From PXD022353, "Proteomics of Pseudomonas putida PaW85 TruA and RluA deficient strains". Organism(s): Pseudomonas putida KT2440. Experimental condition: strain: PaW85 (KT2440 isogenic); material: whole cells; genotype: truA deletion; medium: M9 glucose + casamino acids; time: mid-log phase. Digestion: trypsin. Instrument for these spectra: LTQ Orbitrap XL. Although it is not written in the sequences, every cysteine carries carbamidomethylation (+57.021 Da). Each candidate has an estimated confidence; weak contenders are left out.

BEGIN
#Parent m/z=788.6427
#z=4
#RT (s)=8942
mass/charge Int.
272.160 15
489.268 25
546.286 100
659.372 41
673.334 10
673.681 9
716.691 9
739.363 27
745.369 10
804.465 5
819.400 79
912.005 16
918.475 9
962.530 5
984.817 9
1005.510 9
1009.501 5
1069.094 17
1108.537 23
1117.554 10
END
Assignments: 489.268 = y5, 546.286 = y6, 659.372 = y7, 819.400 = y8, 918.475 = y9, 1005.510 = y10, 272.160 = b3, 1009.501 = b19^2, 673.334 = b19^3, 1117.554 = b21^2, 745.369 = b21^3, 1108.537 = b21-H2O^2
Candidate sequences:
#1 TVAVHSTADRELMHLGLADESVCIGPASSK | 90%
PTMs: only the fixed ones; Theoretical neutral mass: 3150.5438 Da; Precursor error: -0.7 ppm; Bond coverage: 8 of 29; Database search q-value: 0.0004; Species: Pseudomonas putida; Observed mass: 3150.542 Da; Residues the ladder does not order: T1-A3, V4-D19, P26-K30